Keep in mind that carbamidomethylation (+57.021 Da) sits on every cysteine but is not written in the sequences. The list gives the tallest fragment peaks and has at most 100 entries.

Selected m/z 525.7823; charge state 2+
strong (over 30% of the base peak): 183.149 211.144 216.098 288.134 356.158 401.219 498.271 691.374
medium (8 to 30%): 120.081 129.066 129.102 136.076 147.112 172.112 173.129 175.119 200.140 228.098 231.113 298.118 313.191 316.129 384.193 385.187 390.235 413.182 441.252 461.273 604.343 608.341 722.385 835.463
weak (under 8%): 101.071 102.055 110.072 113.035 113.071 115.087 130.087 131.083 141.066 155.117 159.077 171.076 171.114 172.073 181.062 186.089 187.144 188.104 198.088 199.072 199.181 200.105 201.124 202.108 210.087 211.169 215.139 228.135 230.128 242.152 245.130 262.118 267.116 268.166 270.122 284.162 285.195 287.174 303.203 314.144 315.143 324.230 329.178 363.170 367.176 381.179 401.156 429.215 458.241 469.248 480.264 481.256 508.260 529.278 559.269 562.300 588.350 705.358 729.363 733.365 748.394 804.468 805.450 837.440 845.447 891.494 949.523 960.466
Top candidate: TNINFASGVK
Certainty: 99%
Modifications: none | Calculated monoisotopic mass: 1049.5506 Da | Mass error: -0.5 ppm | Share of listed intensity explained: 19% | Backbone bonds with an ion: 7 of 9 | Protein match: Cell division control protein 53 (CDC53, Q12018) | Location: 700-709 | Stretches of unproven order: T1-N2, G8-V9
Peak labels: {"216.098": "b2", "722.385": "y7", "835.463": "y8", "608.341": "y6", "147.112": "y1", "129.102": "y1-H2O", "461.273": "y5", "390.235": "y4", "120.081": "Imm-F", "130.087": "y1-NH3", "199.072": "b2-NH3", "198.088": "b2-H2O", "188.104": "a2", "303.203": "y3", "705.358": "y7-NH3", "329.178": "b3"}

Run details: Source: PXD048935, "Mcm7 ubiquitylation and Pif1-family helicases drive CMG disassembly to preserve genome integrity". In terms of species, the sample is from Saccharomyces cerevisiae. Recorded for this sample: strain: W303 background; material: cell extract immunoprecipitate; time: mid S-phase; extract: IgG immunoprecipitation, gel lane cut into 40 slices. Proteolysis: trypsin. Mass spectrometer: Orbitrap Exploris 480.